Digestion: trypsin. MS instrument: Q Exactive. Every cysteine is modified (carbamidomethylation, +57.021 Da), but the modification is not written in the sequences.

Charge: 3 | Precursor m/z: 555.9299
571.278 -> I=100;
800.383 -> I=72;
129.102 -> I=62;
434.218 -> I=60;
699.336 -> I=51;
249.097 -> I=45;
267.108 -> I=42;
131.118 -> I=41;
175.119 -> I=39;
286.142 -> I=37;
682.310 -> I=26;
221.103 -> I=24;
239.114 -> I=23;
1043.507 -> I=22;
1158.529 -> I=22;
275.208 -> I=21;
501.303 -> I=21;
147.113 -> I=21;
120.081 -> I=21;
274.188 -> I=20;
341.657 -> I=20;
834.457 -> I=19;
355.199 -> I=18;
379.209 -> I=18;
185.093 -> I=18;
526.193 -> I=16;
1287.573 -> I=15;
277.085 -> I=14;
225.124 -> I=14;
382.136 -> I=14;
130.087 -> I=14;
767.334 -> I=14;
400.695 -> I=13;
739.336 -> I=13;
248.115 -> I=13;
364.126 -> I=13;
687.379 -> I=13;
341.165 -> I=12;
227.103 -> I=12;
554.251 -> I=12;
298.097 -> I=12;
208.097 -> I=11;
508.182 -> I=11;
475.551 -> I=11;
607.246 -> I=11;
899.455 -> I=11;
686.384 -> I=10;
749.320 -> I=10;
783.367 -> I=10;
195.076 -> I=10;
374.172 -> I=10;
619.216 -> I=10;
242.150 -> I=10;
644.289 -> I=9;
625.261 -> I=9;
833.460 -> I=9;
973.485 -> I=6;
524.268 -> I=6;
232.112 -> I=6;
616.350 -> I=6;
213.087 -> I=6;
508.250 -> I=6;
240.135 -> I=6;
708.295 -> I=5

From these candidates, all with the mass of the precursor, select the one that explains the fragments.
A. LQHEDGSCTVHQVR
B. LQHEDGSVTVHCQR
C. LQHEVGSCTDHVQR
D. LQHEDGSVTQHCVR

It's D: LQHEDGSVTQHCVR.

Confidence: high, 99%
Peak assignments: y1 at 175.119, b2-NH3 at 225.124, internal HE-CO at 239.114, b2 at 242.150, internal HE-H2O at 249.097, internal HE at 267.108, y2 at 274.188, y4^2+ at 286.142, internal HC at 298.097, y5-NH3^2+ at 341.657, internal HED-H2O at 364.126, b3 at 379.209, internal HED at 382.136, y6^2+ at 400.695, y3 at 434.218, y12^3+ at 475.551, b4 at 508.250, y4-NH3 at 554.251, y4 at 571.278, y11^2+ at 644.289, y5-NH3 at 682.310, y5 at 699.336, a7 at 739.336, b7-H2O at 749.320, b7 at 767.334, y6 at 800.383, y7 at 899.455, y9 at 1043.507, y10 at 1158.529, y11 at 1287.573